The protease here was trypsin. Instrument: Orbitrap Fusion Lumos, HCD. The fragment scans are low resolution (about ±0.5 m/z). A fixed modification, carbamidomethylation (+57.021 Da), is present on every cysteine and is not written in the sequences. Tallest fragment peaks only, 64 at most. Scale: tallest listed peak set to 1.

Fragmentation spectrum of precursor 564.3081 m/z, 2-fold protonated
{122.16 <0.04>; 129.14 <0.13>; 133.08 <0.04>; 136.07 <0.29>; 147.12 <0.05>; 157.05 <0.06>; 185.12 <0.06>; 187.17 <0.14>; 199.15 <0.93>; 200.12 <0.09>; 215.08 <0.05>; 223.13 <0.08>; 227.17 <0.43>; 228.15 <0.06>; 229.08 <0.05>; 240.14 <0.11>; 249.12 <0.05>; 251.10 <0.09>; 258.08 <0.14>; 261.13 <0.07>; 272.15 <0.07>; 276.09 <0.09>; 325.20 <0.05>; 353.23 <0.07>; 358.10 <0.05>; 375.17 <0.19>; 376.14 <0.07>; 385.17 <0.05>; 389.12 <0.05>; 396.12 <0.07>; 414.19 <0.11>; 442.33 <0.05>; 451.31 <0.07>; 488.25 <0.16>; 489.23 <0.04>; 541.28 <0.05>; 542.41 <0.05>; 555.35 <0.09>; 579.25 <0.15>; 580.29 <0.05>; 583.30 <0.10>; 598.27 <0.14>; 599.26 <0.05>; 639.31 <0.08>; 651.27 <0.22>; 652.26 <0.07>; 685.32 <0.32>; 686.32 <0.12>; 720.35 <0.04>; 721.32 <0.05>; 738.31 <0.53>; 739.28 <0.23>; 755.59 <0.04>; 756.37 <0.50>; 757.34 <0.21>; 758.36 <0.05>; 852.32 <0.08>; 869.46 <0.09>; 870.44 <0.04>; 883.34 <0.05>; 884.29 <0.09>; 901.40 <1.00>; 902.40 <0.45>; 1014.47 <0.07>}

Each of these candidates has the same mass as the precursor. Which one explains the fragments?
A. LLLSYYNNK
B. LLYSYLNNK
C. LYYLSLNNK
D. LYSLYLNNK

B
Matched b and y ions stand at 7 for A, 10 for B, 5 for C and 6 for D.

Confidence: 99%
Interpreted peaks: 901.40: y7 | 199.15: a2 | 738.31: y6 | 902.40: y7 isotope | 227.17: b2 | 136.07: Imm-Y | 739.28: y6 isotope | 651.27: y5 | 375.17: y3 | 488.25: y4 | 129.14: y1-H2O | 555.35: prec-H2O++ | 884.29: y7-NH3 | 1014.47: y8 | 376.14: y3 isotope | 451.31: y7++ | 261.13: y2 | 652.26: y5 isotope | 358.10: y3-NH3 | 147.12: y1 | 883.34: y7-H2O | 721.32: y6-NH3 | 720.35: y6-H2O | 489.23: y4 isotope